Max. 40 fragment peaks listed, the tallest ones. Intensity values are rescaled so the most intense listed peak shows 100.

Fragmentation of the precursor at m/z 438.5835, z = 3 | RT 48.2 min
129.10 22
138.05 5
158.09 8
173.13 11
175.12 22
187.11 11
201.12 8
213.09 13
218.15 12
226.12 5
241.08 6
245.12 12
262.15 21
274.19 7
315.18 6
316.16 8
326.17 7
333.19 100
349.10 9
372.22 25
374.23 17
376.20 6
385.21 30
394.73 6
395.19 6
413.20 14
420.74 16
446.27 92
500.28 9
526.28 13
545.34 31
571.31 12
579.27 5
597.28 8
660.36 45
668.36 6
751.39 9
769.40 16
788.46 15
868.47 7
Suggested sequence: SLT[-18.0106]EIKDVLASR
Match probability: 0.55
Runners-up: SLTE[-18.0106]IKDVLASR (0.30)
Ion assignments for the leading candidate: y1-NH3 at 158.09, a2 at 173.13, y1 at 175.12, b2 at 201.12, internal T[-18.0106]E at 213.09, y2-NH3 at 245.12, y2 at 262.15, y3-H2O at 315.18, y3-NH3 at 316.16, internal LT[-18.0106]E at 326.17, y3 at 333.19, b7-H2O++ at 376.20, b7++ at 385.21, y7++ at 394.73, b4-H2O at 395.19, b4 at 413.20, y4 at 446.27, b5 at 526.28, y5 at 545.34, y6 at 660.36, b7-H2O at 751.39, b7 at 769.40, y7 at 788.46, b8 at 868.47

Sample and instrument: Proteins were cut into peptides with trypsin. The instrument was Orbitrap Fusion Lumos, and the fragmentation method was HCD.